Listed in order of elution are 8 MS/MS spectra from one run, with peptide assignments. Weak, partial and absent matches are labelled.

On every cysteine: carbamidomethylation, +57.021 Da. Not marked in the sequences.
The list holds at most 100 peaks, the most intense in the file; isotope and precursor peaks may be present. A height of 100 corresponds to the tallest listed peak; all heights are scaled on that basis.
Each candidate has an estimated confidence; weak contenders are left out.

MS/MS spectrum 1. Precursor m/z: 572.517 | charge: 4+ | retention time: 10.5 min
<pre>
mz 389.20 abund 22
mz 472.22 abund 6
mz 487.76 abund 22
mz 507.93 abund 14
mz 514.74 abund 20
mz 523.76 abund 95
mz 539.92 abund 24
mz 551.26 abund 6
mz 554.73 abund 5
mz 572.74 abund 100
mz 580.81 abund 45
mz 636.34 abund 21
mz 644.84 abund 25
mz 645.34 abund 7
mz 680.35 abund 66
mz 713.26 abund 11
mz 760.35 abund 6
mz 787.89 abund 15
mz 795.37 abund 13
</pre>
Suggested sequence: RYS(ph)PESQAQSVHHQRPGSR
Confidence: 0.75
Competing matches: RY(ph)SPESQAQSVHHQRPGSR, 0.15
Measured neutral mass: 2286.039 Da
Identified fragments for the leading candidate:
  680.35 y(12)++
  580.81 y(10)++
  644.84 y(11)++
  389.20 b(3)-H3PO4
  487.76 y(8)++
  787.89 y(14)++
  713.26 b(5)
  645.34 y(11)++ 13C

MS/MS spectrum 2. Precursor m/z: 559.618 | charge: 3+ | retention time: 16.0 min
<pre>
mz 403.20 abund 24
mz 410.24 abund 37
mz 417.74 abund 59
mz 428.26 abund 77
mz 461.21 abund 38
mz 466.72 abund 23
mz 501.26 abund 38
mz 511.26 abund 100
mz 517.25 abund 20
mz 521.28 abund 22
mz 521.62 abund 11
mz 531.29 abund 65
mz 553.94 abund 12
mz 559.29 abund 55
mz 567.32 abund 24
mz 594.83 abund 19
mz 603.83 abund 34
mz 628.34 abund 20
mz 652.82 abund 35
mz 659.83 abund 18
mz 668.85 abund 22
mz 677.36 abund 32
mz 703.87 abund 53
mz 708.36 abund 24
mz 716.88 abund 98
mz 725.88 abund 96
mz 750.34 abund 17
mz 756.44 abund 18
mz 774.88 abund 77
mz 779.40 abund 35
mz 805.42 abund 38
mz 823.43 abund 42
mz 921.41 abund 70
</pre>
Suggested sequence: KPFSAPKPQTS(ph)PSPK
Confidence: 0.80
Competing matches: KPFSAPKPQT(ph)SPSPK, 0.10; KPFSAPKPQTSPS(ph)PK, 0.10
Measured neutral mass: 1675.832 Da
Identified fragments for the leading candidate:
  716.88 b(14)-H3PO4++
  725.88 y(14)-H3PO4++
  428.26 y(4)
  774.88 y(14)++
  921.41 y(8)
  531.29 b(5)
  823.43 y(8)-H3PO4
  461.21 y(8)++
  410.24 y(4)-H2O
  652.82 y(12)++
  603.83 y(12)-H3PO4++
  677.36 y(13)-H3PO4++
  628.34 b(6)
  756.44 b(7)
  553.94 prec-NH3+++

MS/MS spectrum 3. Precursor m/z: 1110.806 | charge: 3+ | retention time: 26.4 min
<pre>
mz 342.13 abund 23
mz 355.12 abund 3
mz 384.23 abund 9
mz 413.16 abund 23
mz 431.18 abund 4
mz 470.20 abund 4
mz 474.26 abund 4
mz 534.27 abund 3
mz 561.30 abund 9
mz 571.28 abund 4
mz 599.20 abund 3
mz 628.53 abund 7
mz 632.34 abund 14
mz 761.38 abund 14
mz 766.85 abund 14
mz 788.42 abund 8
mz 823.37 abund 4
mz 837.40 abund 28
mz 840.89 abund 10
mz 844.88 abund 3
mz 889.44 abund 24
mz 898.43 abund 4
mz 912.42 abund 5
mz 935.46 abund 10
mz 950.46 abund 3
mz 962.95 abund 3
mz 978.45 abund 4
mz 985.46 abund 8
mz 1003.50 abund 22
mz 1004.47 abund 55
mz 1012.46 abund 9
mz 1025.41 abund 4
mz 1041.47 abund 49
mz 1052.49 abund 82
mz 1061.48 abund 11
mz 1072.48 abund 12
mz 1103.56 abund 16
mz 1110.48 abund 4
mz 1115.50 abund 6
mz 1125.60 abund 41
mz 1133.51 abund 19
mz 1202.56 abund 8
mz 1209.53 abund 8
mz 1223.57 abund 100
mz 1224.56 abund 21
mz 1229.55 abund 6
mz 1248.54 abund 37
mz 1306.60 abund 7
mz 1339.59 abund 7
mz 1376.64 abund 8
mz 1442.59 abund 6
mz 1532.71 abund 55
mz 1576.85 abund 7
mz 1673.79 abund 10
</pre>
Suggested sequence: TNSDSALHQSTM(ox)T(ph)PTQPESFSSGSQDVHQK selected as M+2
Confidence: 0.20
Competing matches: TNSDS(ph)ALHQSTM(ox)TPTQPESFSSGSQDVHQK selected as M+2, 0.10; T(ph)NSDSALHQSTM(ox)TPTQPESFSSGSQDVHQK selected as M+2, 0.10; TNS(ph)DSALHQSTM(ox)TPTQPESFSSGSQDVHQK selected as M+2, 0.05; none of these, 0.55
Measured neutral mass: 3329.396 Da (M+2 peak)
Identified fragments for the leading candidate:
  1532.71 y(14)
  1041.47 b(10)
  766.85 y(14)++
  1072.48 y(10)
  985.46 y(9)
  1202.56 y(11)-NH3
  1306.60 y(12)
  898.43 y(8)

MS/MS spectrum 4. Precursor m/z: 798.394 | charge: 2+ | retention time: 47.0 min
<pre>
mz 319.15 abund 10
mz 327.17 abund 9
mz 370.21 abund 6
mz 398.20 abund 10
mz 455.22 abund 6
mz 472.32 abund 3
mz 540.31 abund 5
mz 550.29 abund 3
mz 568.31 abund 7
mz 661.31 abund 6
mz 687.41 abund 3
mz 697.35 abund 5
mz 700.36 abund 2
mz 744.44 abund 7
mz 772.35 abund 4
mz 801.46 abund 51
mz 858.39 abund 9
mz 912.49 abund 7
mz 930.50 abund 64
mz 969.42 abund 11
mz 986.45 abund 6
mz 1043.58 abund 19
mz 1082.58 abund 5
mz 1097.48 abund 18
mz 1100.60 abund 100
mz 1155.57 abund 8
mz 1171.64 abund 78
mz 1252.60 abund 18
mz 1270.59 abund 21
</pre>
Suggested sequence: S(ph)GSIAGLEGGSQLALR
Confidence: 0.65
Competing matches: SGS(ph)IAGLEGGSQLALR, 0.35
Measured neutral mass: 1594.773 Da
Identified fragments for the leading candidate:
  1100.60 y(11)
  1171.64 y(12)
  930.50 y(9)
  801.46 y(8)
  1043.58 y(10)
  398.20 b(5)-H3PO4
  327.17 b(4)-H3PO4
  912.49 y(9)-H2O
  568.31 b(7)-H3PO4
  744.44 y(7)
  455.22 b(6)-H3PO4
  697.35 b(8)-H3PO4
  1082.58 y(11)-H2O
  687.41 y(6)
  472.32 y(4)

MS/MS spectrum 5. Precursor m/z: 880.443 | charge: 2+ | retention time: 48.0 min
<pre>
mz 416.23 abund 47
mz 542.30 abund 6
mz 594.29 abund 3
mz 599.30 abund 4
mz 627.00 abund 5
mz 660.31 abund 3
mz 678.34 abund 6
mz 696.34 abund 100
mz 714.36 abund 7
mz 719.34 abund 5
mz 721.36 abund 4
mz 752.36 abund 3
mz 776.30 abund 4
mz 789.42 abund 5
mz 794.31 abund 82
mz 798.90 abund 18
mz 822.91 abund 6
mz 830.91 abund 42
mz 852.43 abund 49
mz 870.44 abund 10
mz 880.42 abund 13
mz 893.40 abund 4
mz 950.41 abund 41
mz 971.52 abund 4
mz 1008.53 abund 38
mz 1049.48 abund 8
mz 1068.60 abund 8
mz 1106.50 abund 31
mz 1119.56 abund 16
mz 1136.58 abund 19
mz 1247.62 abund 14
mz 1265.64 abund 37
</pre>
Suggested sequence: LLGIEQGVGVPGGS(ph)PGSR
Confidence: 0.98
Monoisotopic mass: 1758.8666 Da | Cleavages seen: 6 of 17 | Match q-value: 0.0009 | Measured neutral mass: 1758.871 Da
Identified fragments:
  696.34 y(8)-H3PO4
  794.31 y(8)
  852.43 y(10)-H3PO4
  416.23 y(4)
  950.41 y(10)
  1008.53 y(12)-H3PO4
  1265.64 y(14)-H3PO4
  1106.50 y(12)
  1136.58 y(13)-H3PO4
  1049.48 y(11)
  599.30 y(7)-H3PO4
  893.40 y(9)
  776.30 y(8)-H2O

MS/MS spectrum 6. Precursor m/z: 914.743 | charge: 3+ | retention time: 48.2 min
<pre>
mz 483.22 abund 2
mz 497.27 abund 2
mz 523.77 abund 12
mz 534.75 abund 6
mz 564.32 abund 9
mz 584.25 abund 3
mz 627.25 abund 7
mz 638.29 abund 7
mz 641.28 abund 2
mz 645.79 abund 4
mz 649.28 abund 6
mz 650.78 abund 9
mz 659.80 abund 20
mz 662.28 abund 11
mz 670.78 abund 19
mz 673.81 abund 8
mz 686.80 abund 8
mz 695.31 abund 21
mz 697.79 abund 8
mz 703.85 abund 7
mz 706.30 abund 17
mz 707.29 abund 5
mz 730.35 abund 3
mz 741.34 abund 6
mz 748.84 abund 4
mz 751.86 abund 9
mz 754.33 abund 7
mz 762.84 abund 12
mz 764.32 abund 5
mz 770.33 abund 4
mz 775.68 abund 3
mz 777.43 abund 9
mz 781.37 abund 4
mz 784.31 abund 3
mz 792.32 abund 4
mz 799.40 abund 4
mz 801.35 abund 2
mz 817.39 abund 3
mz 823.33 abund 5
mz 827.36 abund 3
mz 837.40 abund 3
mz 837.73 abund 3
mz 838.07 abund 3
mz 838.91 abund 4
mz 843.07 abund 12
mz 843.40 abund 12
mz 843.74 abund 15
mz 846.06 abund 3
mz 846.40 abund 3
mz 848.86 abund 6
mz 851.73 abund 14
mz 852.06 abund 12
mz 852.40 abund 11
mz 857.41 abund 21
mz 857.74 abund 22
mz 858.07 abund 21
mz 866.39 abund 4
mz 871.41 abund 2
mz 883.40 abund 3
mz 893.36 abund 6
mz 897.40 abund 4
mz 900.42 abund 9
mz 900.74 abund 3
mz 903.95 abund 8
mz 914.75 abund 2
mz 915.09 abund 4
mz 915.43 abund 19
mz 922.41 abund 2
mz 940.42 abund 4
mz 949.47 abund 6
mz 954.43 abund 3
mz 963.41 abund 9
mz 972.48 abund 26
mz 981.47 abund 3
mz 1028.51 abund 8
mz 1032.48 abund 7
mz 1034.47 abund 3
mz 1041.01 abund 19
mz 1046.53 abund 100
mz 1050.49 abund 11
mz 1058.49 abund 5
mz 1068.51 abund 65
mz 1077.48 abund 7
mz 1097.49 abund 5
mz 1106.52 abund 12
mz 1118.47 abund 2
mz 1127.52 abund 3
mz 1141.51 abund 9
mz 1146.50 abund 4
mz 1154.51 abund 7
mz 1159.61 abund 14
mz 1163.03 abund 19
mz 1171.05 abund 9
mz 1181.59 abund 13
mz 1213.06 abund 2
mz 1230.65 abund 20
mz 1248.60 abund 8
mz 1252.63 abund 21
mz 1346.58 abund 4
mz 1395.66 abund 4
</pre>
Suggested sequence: INEELESQYQQSMDSKLSGRY(ph)R selected as M+1
Confidence: 0.20
Competing matches: IN(deam)EELESQYQQSMDSKLSGRY(ph)R, 0.10; none of these, 0.70
Measured neutral mass: 2741.207 Da (M+1 peak)
Identified fragments for the leading candidate:
  1046.53 y(8)
  523.77 y(8)++
  1106.52 b(9)
  1028.51 y(8)-H2O
  638.29 y(10)-NH3++

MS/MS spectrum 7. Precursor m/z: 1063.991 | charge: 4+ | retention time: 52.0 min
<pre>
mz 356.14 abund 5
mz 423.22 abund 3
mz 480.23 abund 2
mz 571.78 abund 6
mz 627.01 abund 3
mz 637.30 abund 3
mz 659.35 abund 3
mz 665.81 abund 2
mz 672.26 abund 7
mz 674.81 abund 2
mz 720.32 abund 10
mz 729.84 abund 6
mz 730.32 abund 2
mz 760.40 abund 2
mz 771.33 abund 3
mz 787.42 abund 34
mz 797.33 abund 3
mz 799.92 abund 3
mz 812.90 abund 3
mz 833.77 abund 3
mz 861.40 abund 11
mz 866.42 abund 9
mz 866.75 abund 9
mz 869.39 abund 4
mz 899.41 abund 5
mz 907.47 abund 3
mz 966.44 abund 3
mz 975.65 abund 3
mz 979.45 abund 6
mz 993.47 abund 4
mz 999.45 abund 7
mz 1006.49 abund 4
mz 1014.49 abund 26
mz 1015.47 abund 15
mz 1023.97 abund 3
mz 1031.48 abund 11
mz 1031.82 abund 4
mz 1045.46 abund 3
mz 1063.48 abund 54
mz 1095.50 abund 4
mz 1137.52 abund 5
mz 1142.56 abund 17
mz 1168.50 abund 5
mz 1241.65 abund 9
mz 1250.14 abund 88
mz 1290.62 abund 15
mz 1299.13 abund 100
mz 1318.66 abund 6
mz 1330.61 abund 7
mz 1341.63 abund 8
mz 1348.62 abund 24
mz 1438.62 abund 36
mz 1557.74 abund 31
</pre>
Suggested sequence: LRM(ox)ELGAPEEMGQVPPLDSRPSS(ph)PALYFTHDAS(ph)LVHK selected as M+1
Confidence: 0.15
Competing matches: LRM(ox)ELGAPEEMGQVPPLDSRPS(ph)S(ph)PALYFTHDASLVHK selected as M+1, 0.10; LRM(ox)ELGAPEEMGQVPPLDS(ph)RPSS(ph)PALYFTHDASLVHK selected as M+1, 0.10; none of these, 0.65
Measured neutral mass: 4251.935 Da (M+1 peak)
Identified fragments for the leading candidate:
  1299.13 y(23)-H3PO4++
  787.42 b(7)
  1557.74 b(14)
  1142.56 b(10)
  672.26 int. PEEMGQ
  1330.61 b(12)
  571.78 b(10)++
  729.84 b(13)++
  356.14 int. PEE
  966.44 y(17)-H3PO4++
  659.35 b(5)
  637.30 b(11)++
  665.81 b(12)++

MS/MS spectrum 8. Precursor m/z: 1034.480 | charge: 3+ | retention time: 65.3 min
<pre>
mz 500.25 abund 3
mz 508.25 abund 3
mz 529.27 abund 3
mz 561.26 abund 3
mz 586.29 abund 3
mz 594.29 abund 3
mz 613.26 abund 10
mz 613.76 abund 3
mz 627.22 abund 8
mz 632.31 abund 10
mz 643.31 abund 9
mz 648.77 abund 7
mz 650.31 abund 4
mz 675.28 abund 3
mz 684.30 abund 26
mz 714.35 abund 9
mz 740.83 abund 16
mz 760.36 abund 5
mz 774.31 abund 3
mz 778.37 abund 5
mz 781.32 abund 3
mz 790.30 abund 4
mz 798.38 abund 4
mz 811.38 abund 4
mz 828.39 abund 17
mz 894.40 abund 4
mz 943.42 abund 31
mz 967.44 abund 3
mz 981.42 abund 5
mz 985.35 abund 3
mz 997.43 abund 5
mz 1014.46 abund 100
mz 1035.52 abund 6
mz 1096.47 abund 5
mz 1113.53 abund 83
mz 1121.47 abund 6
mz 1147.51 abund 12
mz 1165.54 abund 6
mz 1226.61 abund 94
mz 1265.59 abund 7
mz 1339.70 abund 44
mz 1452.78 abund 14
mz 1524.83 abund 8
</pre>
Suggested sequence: TTPPEAAQN(deam)GQS(ph)PM(ox)AALILVADNAGGSHASK
Confidence: 0.55
Competing matches: TTPPEAAQNGQS(ph)PM(ox)AALILVADNAGGSHASK selected as M+1, 0.20; TTPPEAAQNGQ(deam)S(ph)PM(ox)AALILVADNAGGSHASK, 0.05; none of these, 0.20
Measured neutral mass: 3100.418 Da
Identified fragments for the leading candidate:
  1014.46 y(11)
  1226.61 y(13)
  1113.53 y(12)
  1339.70 y(14)
  943.42 y(10)
  828.39 y(9)
  1452.78 y(15)
  643.31 y(7)
  714.35 y(8)
  1096.47 b(11)
  778.37 b(8)-H2O
  997.43 y(11)-NH3
  811.38 y(9)-NH3
  650.31 b(7)-H2O
  508.25 b(5)-H2O
  586.29 y(6)
  500.25 int. PM(ox)AAL
  529.27 y(5)

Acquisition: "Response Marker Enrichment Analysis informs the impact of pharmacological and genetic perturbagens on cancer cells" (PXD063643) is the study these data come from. The biological material was derived from Homo sapiens. Experimental condition: strain: P31/FUJ; material: acute myeloid leukaemia cell line cells; health: acute myeloid leukaemia; treatment: cytarabine; dose: 2 µM; time: 6 h; extract: phosphopeptide enrichment (TiO2). Proteins were digested with trypsin. Acquisition instrument: Q Exactive.